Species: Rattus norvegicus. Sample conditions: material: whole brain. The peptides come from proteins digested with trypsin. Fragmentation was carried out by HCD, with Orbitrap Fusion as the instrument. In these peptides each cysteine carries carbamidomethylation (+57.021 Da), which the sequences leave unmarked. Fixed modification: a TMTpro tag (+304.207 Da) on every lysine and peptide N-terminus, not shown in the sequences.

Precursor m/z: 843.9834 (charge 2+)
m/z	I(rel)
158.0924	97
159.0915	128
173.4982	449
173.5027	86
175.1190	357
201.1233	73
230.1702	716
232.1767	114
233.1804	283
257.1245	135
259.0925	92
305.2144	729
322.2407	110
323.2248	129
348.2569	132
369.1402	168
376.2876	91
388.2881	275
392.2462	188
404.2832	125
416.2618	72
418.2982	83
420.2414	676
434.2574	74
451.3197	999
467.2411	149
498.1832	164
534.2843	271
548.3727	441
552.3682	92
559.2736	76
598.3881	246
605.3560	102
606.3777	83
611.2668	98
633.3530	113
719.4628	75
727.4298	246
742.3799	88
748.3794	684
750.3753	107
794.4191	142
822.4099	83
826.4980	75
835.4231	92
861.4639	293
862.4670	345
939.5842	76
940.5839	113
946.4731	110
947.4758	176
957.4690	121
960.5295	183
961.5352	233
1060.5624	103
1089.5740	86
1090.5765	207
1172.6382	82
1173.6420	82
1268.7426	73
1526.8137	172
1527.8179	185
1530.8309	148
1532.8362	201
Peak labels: y1 +K 451.3197; y2 +F 598.3881; y3 +E 727.4298; y4 +V 826.4980; y5 +L 939.5842; b1 +D 420.2414; b2 +N 534.2843; b3 +V 633.3530; b4 +D 748.3794; b5 +L 861.4639; b6 +V 960.5295; b7 +E 1089.5740; a1 392.2462; a3 605.3560; cleaved tag 305.2144
Ranking:
1. DNVDLVEFK - firm, 99%
Monoisotopic mass: 1685.9485 Da; Mass error: +2.2 ppm; Explained intensity: 39%; Cleavages seen: 8 of 8; Measured neutral mass: 1685.952 Da